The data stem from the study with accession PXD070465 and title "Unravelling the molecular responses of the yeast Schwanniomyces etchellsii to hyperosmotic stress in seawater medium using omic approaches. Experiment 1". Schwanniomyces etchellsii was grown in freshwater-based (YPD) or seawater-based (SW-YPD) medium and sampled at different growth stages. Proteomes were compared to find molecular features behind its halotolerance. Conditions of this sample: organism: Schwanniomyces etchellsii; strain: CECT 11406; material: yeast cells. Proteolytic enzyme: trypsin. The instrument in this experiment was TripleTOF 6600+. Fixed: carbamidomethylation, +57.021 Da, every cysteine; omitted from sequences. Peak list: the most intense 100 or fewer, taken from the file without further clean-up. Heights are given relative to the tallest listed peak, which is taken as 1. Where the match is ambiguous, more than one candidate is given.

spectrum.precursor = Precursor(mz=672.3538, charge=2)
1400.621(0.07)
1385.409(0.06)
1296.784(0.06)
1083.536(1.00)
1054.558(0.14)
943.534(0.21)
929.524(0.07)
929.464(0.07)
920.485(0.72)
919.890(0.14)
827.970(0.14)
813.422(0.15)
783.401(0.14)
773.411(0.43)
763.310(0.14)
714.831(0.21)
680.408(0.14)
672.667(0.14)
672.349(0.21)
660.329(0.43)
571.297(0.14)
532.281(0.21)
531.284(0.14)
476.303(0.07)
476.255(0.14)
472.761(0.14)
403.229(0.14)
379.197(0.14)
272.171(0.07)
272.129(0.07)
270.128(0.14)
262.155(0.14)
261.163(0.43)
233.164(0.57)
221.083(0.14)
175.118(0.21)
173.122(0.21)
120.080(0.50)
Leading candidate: FLYFLEQIDR
Estimated probability: 0.99
Elemental formula: C65H94N14O17; Calculated monoisotopic mass: 1342.6921 Da; Precursor mass error: +0.7 ppm; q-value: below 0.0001
Ions assigned:
y(1) 175.118
y(3) 403.229
y(4) 531.284
y(5) 660.329
y(6) 773.411
y(7) 920.485
y(8) 1083.536
b(2) 261.163
b(4) 571.297
b(6) 813.422
b(8) 1054.558
a(2) 233.164
parent++ 672.349
immonium F 120.080